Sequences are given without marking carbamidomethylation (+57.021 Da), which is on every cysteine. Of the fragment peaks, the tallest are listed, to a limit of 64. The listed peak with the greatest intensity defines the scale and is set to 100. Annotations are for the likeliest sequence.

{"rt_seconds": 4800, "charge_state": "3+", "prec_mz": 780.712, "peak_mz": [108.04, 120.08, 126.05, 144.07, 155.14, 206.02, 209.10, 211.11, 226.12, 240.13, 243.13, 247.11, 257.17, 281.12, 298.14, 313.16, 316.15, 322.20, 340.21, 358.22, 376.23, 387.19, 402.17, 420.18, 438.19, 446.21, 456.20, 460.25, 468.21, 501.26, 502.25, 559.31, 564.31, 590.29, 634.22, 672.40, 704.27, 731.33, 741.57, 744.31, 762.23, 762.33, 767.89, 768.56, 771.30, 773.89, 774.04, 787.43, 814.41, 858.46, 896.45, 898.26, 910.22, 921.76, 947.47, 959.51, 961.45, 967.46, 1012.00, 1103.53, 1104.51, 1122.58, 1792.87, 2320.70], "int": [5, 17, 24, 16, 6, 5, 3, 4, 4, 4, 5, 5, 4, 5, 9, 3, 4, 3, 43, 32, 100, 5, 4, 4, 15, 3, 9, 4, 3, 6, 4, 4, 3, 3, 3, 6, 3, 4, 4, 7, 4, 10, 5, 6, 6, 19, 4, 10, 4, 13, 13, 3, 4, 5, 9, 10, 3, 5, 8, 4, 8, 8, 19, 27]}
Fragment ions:
  460.25 y4+
  559.31 y5+
  672.40 y6+
  787.43 y7+
  858.46 y8+
  959.51 y9+
  1122.58 y10+
  814.41 b7+
  961.45 b8+
Possible identities: {"IVHSVDYM(ox)EQYTADLVDAVR": "90%"}
Chemical formula: C102H158N26O35S | Monoisotopic mass: 2339.1104 Da | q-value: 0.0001 | Order not shown by the fragments: I1-Y7, E9-Q10, D17-R20

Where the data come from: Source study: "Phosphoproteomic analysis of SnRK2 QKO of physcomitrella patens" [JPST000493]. Sample details: organism: Physcomitrella patens. The peptides result from digestion with trypsin. The instrument in this experiment was TripleTOF 5600.